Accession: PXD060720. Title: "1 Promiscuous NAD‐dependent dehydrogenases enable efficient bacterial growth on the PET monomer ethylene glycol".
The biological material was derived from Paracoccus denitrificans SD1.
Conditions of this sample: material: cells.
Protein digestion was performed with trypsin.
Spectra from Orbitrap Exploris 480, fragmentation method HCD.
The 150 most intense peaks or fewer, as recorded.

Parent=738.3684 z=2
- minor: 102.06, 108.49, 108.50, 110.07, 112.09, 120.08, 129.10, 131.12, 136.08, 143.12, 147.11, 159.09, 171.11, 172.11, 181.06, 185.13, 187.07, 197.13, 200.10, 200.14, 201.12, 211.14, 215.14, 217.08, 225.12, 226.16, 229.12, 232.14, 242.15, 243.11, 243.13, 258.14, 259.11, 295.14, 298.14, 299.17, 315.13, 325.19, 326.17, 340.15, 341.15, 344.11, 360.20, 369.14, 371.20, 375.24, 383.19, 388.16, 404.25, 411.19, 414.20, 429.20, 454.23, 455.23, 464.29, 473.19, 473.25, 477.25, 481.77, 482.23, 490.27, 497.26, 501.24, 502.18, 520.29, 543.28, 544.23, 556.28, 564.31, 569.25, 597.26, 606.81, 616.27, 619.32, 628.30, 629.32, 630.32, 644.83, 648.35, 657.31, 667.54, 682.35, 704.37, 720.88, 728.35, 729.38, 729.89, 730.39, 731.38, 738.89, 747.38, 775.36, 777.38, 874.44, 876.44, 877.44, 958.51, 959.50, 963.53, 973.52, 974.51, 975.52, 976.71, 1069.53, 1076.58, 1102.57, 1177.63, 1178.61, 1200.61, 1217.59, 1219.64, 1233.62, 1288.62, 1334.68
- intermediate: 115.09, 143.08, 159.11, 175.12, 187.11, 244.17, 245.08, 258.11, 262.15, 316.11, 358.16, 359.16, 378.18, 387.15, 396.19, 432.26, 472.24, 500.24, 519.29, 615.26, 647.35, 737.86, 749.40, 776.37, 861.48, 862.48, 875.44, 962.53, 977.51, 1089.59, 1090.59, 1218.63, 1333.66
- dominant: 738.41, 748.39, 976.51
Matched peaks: 175.12 y(1) +R, 262.15 y(2) +S, 375.24 y(3) +I, 432.26 y(4) +G, 519.29 y(5) +S, 647.35 y(6) +Q, 748.39 y(7) +T, 861.48 y(8) +I, 976.51 y(9) +D, 1089.59 y(10) +L, 1218.63 y(11) +E, 1333.66 y(12) +D, 143.08 b(2) +AA, 258.11 b(3) +D, 387.15 b(4) +E, 500.24 b(5) +L, 615.26 b(6) +D, 1200.61 y(11)-H2O, 369.14 b(4)-H2O, 597.26 b(6)-H2O, 115.09 a(2), 359.16 a(4), 472.24 a(5), 143.12 internal GI-CO, 171.11 internal GI, 187.07 internal AD, 197.13 internal IT-H2O, 201.12 internal IS, 215.14 internal IT, 217.08 internal DE-CO, 225.12 internal EL-H2O, 229.12 internal LD, 243.13 internal EL, 245.08 internal DE, 258.14 internal SGI, 316.11 internal ADE, 340.15 internal DEL-H2O, 358.16 internal DEL, 473.19 internal DELD, 102.06 Imm-E, 112.09 Imm-R-NH3, 259.11 b(3) iso1, 388.16 b(4) iso1, 501.24 b(5) iso1, 520.29 y(5) iso1, 648.35 y(6) iso1, 749.40 y(7) iso1, 862.48 y(8) iso1, 977.51 y(9) iso1, 1090.59 y(10) iso1, 1219.64 y(11) iso1
Sequences that fit:
1. AADELDITQSGISR - confident
Modified residues: none | Calculated monoisotopic mass: 1474.7264 Da | Backbone bonds with an ion: 12 of 13 | From protein: Transcriptional regulator, LysR family (Pden_1035, A1B0V2) | Location: 39-52 | Species: Paracoccus denitrificans